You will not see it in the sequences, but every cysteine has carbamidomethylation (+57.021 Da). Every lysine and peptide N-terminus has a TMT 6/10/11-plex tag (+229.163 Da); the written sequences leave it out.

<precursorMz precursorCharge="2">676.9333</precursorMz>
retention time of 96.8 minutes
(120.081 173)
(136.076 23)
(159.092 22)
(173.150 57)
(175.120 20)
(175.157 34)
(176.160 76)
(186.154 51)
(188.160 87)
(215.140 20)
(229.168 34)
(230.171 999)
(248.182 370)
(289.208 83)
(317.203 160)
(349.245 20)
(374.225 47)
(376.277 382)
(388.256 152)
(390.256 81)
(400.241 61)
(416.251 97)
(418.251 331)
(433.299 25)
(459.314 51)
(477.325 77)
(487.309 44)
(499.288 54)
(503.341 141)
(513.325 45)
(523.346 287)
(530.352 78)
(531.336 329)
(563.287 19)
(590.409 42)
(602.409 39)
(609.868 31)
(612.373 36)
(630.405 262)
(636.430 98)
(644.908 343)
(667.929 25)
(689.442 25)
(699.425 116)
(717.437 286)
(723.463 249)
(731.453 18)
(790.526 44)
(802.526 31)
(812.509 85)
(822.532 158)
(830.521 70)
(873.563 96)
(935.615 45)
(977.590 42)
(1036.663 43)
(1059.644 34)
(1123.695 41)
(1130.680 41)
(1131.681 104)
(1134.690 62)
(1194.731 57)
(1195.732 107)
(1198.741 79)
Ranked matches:
#1 STIVSIFK, 99%
Elemental formula: C58[13C]8H111N11[15N]2O16; Explained intensity: 64%; Bonds covered: 7 of 7; Organism: Mus musculus
Ion assignments:
120.081,imm(F)
215.140,internal-TI
230.171,tag ion
289.208,a1
317.203,b1
376.277,y1
390.256,a2
400.241,b2-18
418.251,b2
503.341,a3
513.325,b3-18
523.346,y2
531.336,b3
602.409,a4
630.405,b4
636.430,y3
667.929,precursor-18^2
689.442,a5
699.425,b5-18
717.437,b5
723.463,y4
802.526,a6
812.509,b6-18
822.532,y5
830.521,b6
935.615,y6
977.590,b7
1036.663,y7

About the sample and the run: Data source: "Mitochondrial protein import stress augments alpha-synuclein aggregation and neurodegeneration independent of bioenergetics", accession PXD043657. Species of origin: Mus musculus. Sample conditions: material: spinal cord, Triton X-100 insoluble fraction; extract: 0.5% Triton X-100 insoluble fraction. Digested with trypsin. Source instrument: Orbitrap Fusion Lumos.